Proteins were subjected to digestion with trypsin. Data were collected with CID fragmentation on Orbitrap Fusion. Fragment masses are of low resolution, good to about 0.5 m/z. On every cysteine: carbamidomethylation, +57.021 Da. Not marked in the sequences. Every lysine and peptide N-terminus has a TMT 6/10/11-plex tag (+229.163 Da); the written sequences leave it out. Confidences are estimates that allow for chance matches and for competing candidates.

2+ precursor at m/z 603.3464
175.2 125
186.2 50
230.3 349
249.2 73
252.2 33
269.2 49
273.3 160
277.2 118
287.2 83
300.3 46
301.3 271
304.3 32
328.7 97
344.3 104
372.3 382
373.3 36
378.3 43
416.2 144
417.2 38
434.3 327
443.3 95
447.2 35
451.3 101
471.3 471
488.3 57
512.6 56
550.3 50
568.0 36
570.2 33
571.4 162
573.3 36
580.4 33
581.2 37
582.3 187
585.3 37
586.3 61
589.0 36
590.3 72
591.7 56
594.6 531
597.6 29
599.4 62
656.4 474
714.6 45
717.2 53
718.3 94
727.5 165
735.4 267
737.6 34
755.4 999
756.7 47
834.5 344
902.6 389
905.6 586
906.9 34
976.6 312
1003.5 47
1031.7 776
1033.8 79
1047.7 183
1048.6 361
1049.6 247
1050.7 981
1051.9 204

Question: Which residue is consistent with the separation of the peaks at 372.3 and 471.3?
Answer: Spacing 99.0 -> valine (V), residue mass 99.1.

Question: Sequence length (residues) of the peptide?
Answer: 9 residues long.

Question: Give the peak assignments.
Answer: y1 (175.2); y3 (451.3); y4 (550.3); y6 (735.4); y7 (834.5); y8 (905.6); b1 (301.3); b2 (372.3); b3 (471.3); b4 (599.4); b5 (656.4); b6 (755.4); b7 (902.6); b8 (1031.7); y2-17 (287.2); y3-17 (434.3); y5-17 (590.3); y6-17 (718.3); b4-17 (582.3); b6-18 (737.6); a1 (273.3); a2 (344.3); a3 (443.3); prec-18^2+ (594.6); b2 isotope (373.3)

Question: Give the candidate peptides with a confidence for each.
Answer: AAVQGVFER (almost certain)

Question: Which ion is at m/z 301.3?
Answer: The peak at m/z 301.3 is assigned to b1, which represents the first residue (A), charge 1+.